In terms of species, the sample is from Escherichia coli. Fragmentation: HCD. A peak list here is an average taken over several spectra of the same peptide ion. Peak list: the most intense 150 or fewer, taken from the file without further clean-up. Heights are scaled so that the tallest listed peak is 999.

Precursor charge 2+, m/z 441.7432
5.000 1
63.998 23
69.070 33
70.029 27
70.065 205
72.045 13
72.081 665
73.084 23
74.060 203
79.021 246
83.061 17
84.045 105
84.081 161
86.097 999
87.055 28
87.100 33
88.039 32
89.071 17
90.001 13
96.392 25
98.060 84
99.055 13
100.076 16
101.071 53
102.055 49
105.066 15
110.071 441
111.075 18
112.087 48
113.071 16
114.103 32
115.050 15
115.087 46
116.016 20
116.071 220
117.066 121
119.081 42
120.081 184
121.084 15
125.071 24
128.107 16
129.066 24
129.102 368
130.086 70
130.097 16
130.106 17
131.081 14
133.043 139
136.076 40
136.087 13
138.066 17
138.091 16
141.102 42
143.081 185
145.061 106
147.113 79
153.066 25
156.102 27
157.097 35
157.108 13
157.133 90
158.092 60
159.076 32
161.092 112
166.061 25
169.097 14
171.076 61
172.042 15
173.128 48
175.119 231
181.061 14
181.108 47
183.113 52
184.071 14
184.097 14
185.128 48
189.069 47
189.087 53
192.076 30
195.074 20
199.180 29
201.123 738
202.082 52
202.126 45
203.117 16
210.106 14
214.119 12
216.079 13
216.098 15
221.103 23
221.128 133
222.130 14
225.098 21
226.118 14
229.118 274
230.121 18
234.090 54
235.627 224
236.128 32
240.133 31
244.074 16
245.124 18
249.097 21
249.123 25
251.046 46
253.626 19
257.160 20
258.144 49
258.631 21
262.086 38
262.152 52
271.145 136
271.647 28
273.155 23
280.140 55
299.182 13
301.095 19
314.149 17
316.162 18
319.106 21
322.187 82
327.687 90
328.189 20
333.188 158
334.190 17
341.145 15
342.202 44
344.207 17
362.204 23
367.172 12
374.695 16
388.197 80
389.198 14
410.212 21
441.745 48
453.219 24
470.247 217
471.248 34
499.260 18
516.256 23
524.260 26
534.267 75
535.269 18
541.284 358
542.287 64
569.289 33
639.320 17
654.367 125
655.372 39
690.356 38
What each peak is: 86.097 -> imm L/I; 201.123 -> a2; 110.071 -> imm H; 541.284 -> y5; 229.118 -> b2; 175.119 -> y1; 235.627 -> y4++; 470.247 -> y4; 333.188 -> y3; 271.145 -> y5++; 654.367 -> y6; 327.687 -> y6++; 157.133 -> internal-IA-CO; 322.187 -> internal-IAH; 542.287 -> y5 isotope; 158.092 -> y1-NH3; 280.140 -> internal-AHA; 262.152 -> y2; 112.087 -> imm R-NH3; 441.745 -> precursor++; 185.128 -> internal-IA; 202.126 -> a2 isotope; 342.202 -> b3; 655.372 -> y6 isotope; 690.356 -> b7-H2O; 471.248 -> y4 isotope; 87.100 -> imm L/I isotope; 159.076 -> internal-AS; 88.039 -> a1; 236.128 -> y4++ isotope; 271.647 -> y5++ isotope; 524.260 -> y5-NH3; 453.219 -> y4-NH3; 328.189 -> y6++ isotope; 230.121 -> b2 isotope; 111.075 -> imm H isotope; 245.124 -> y2-NH3; 316.162 -> y3-NH3; 334.190 -> y3 isotope; 131.081 -> internal-AS-CO; 157.108 -> y1-H2O; 367.172 -> internal-AHAS
Proposed sequence: DLIAHASR
Est. probability: 99%
Formula: C37H63N13O12